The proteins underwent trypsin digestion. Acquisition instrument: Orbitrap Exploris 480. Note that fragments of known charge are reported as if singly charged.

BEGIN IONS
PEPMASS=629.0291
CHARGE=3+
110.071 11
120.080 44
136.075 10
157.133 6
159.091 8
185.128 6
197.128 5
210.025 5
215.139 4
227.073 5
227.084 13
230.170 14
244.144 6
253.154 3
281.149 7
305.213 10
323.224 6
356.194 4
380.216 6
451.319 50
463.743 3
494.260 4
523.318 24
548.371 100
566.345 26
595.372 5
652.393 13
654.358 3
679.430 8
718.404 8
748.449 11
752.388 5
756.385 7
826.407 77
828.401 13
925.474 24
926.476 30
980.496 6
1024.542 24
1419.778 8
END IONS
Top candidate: [+304.2071]-AFMGDVVIAEPK[+304.2071]
Confidence: 99%
Theoretical neutral mass: 1884.0676 Da
Error: -1.1 ppm
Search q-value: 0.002
Observed mass: 1884.065 Da
Stretches of unproven order: A1-F2, G4-D5, A9-E10
Peak assignments: y2 (548.371) | b5 (826.407) | y1 (451.319) | F immonium (120.080) | b6 (925.474) | b2 (523.318) | b7 (1024.542) | y4 (748.449) | intact tag (305.213) | IA-CO internal (157.133) | IA internal (185.128) | b3 (654.358)